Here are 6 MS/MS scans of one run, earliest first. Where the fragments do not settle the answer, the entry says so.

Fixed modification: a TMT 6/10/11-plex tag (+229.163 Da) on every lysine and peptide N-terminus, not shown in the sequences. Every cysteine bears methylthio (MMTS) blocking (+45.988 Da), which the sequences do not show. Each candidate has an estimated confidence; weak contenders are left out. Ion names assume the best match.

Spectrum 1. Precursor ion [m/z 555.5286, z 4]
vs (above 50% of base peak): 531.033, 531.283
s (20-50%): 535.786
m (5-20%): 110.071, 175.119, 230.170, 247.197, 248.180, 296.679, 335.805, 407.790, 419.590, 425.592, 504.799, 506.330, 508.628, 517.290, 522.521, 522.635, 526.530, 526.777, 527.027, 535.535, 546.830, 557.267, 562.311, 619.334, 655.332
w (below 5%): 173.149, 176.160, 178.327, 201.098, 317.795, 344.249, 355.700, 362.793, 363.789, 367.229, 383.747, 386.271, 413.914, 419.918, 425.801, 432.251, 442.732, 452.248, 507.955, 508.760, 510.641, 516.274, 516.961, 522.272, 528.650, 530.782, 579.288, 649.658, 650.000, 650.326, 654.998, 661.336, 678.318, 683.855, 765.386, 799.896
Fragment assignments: {"110.071": "H immonium", "175.119": "y1", "230.170": "whole tag", "296.679": "b3-H3PO4++", "383.747": "y4++", "386.271": "b1", "442.732": "b5-H3PO4++", "504.799": "y7++", "531.033": "prec-H3PO4++++", "531.283": "prec-H3PO4++++ iso1", "557.267": "b7-H3PO4++", "562.311": "y8++", "619.334": "y9++", "678.318": "b10-H3PO4++", "683.855": "y10++", "765.386": "y11++", "799.896": "y12-H3PO4++"}
Leading candidate: RHS(ph)YENDGGQPHKR
Certainty: 99%
Share of listed intensity explained: 50%
Backbone bonds with an ion: 8 of 13
From protein: Nuclear cap-binding protein subunit 1 (Ncbp1, Q3UYV9)
Taxon: Mus musculus
Measured neutral mass: 2218.085 Da

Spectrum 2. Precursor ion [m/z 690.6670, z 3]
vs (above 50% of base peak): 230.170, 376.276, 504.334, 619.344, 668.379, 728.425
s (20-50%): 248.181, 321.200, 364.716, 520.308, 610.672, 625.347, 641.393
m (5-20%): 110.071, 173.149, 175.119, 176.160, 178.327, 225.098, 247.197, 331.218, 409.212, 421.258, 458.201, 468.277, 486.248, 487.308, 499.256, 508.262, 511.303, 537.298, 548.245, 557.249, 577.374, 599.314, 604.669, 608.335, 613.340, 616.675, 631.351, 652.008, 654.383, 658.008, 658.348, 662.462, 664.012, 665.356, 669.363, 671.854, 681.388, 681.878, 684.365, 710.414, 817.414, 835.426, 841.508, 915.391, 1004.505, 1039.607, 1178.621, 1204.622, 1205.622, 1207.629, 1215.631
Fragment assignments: {"110.071": "H immonium", "230.170": "whole tag", "321.200": "y3++", "331.218": "b1", "364.716": "y4++", "376.276": "y1", "421.258": "y5++", "468.277": "b2", "487.308": "y2-NH3", "504.334": "y2", "511.303": "y7-H2O++", "520.308": "y7++", "537.298": "b3-H3PO4", "608.335": "b4-H3PO4", "641.393": "y3", "658.008": "prec-H3PO4+++", "658.348": "prec-H3PO4+++ iso1", "665.356": "b5-H3PO4", "710.414": "y4-H2O", "728.425": "y4", "841.508": "y5", "1039.607": "y7"}
Leading candidate: THS(ph)AGTS(ph)PTISHQK
Certainty: 75%
Not ruled out: THS(ph)AGT(ph)SPTISHQK (confidence 20%)
From protein: Insulin receptor substrate 1 (Irs1, P35569)
Taxon: Mus musculus
Measured neutral mass: 2068.979 Da

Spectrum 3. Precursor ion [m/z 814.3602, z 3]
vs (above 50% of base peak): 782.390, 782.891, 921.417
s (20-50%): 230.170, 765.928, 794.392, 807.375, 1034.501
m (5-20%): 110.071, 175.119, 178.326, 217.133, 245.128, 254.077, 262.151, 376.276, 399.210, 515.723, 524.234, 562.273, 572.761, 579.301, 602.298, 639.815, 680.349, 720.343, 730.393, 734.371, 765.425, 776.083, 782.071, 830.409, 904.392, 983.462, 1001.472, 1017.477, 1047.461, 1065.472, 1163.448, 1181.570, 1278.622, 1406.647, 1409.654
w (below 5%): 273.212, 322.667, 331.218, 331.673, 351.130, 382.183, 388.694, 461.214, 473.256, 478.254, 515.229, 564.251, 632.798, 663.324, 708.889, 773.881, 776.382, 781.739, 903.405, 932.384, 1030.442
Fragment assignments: {"110.071": "H immonium", "175.119": "y1", "230.170": "whole tag", "262.151": "y2", "331.218": "b1", "382.183": "y3-NH3", "399.210": "y3", "461.214": "y8++", "478.254": "b2", "562.273": "y4", "579.301": "b3", "639.815": "y11++", "663.324": "y5", "680.349": "b4", "720.343": "y6", "730.393": "b5-CH4SO", "776.382": "b5-H2O", "794.392": "b5", "807.375": "y7", "903.405": "y8-H2O", "904.392": "y8-NH3", "921.417": "y8", "1017.477": "y9-NH3", "1034.501": "y9", "1065.472": "b8-H3PO4", "1163.448": "b8", "1181.570": "y10", "1278.622": "y11"}
Leading candidate: TM(ox)TTNSS(ph)DPFLNSGTYHSR
Certainty: 65%
Not ruled out: TM(ox)TTNS(ph)SDPFLNSGTYHSR (confidence 30%)
From protein: Transcriptional coactivator YAP1 (Yap1, P46938)
Taxon: Mus musculus
Measured neutral mass: 2440.059 Da

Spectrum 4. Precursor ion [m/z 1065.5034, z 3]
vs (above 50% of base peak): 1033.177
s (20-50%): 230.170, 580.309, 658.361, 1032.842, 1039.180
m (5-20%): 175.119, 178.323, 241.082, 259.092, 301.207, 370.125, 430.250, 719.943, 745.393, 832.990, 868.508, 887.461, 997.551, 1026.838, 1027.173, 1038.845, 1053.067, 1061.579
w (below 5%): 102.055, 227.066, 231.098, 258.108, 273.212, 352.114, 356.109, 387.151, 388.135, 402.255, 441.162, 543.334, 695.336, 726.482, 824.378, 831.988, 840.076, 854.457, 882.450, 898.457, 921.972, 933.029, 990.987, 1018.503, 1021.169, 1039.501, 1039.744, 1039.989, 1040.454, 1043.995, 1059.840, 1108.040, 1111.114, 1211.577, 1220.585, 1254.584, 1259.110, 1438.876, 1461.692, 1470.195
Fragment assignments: {"102.055": "E immonium", "175.119": "y1", "230.170": "whole tag", "273.212": "a1", "301.207": "b1", "402.255": "a2", "430.250": "b2", "543.334": "b3", "580.309": "y4", "658.361": "b4", "695.336": "y5", "745.393": "b5", "824.378": "y6", "854.457": "a6", "882.450": "b6", "887.461": "b12++", "921.972": "b13-H3PO4++", "990.987": "y15-H3PO4++", "1032.842": "prec-H3PO4+++", "1040.454": "y8", "1108.040": "y17-H3PO4++", "1254.584": "y10", "1259.110": "b19-H3PO4++"}
Leading candidate: AEIDSHSFGEKNS(ph)TLSEEDYIER
Certainty: 98%
Share of listed intensity explained: 36%
Backbone bonds with an ion: 13 of 22
From protein: BCL2/adenovirus E1B 19 kDa protein-interacting protein 3 (Bnip3, O55003)
Taxon: Mus musculus
Measured neutral mass: 3193.488 Da

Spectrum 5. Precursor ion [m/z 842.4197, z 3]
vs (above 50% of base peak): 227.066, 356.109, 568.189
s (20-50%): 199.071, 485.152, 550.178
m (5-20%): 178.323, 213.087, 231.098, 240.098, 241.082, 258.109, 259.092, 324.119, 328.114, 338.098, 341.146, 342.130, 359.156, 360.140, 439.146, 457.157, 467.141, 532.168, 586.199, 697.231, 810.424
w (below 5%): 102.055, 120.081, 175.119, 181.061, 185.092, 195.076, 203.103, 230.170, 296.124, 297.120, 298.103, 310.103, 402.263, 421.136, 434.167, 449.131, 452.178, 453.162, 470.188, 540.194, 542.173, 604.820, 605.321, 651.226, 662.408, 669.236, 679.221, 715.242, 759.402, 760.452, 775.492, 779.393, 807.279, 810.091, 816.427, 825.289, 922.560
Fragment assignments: {"102.055": "E immonium", "120.081": "F immonium", "175.119": "y1", "230.170": "whole tag", "402.263": "b3-H3PO4++", "604.820": "b7-H3PO4++", "605.321": "b7-H3PO4++ iso1"}
Leading candidate: KFS(ph)AACNFSNILVNQER
Certainty: 55%
Measured neutral mass: 2524.237 Da

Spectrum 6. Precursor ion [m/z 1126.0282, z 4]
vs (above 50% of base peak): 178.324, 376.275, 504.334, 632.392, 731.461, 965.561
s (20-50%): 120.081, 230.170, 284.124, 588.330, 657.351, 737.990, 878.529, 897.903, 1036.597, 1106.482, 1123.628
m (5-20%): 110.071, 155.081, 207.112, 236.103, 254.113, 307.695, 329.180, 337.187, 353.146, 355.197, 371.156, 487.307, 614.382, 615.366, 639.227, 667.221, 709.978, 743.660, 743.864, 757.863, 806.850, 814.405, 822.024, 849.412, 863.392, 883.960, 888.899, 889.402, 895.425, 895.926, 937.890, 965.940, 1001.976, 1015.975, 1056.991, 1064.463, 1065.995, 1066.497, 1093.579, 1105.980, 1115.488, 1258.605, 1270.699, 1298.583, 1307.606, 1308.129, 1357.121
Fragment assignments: {"110.071": "H immonium", "120.081": "F immonium", "155.081": "int. PG", "230.170": "whole tag", "284.124": "int. PGE", "329.180": "b4-H3PO4++", "355.197": "int. PGVT", "371.156": "int. PGES", "376.275": "y1", "487.307": "y2-NH3", "504.334": "y2", "588.330": "b3", "614.382": "y3-H2O", "615.366": "y3-NH3", "632.392": "y3", "657.351": "b4-H3PO4", "667.221": "int. PGESCF", "709.978": "b18+++", "731.461": "y4", "743.660": "b19+++", "757.863": "b13-H3PO4++", "806.850": "b13++", "814.405": "b14-H3PO4++", "863.392": "b14++", "878.529": "y5", "888.899": "b15-H3PO4++", "889.402": "b15-H3PO4++ iso1", "895.425": "y14++", "895.926": "y14++ iso1", "937.890": "b15++", "965.561": "y6", "965.940": "b17-H3PO4++", "1036.597": "y7", "1064.463": "b18++", "1065.995": "b19-H3PO4++", "1066.497": "b19-H3PO4++ iso1", "1105.980": "b19-H2O++", "1106.482": "b19-NH3++", "1123.628": "y8", "1270.699": "y9", "1298.583": "b23-NH3++"}
Leading candidate: SRDS(ph)PTGSSGSFHLCPGVTPSSIVPGESCFSASFVQQK
Certainty: 85%
Share of listed intensity explained: 76%
Backbone bonds with an ion: 16 of 37
From protein: Serine/arginine repetitive matrix protein 2 (Srrm2, Q8BTI8)
Taxon: Mus musculus
Measured neutral mass: 4500.084 Da

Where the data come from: Source organism: Mus musculus. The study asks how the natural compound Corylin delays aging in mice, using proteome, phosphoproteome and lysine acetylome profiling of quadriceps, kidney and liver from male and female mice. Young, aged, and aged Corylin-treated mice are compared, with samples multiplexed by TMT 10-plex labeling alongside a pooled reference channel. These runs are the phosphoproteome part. Experimental condition: strain: C57BL/6J; material: quadriceps muscle; extract: TiO2 phosphopeptide enrichment (acetyl-lysine flow-through); sex: male; mixed groups: young, aged, aged + Corylin, pooled reference. enzyme=trypsin. Analysis was carried out on Orbitrap Fusion Lumos.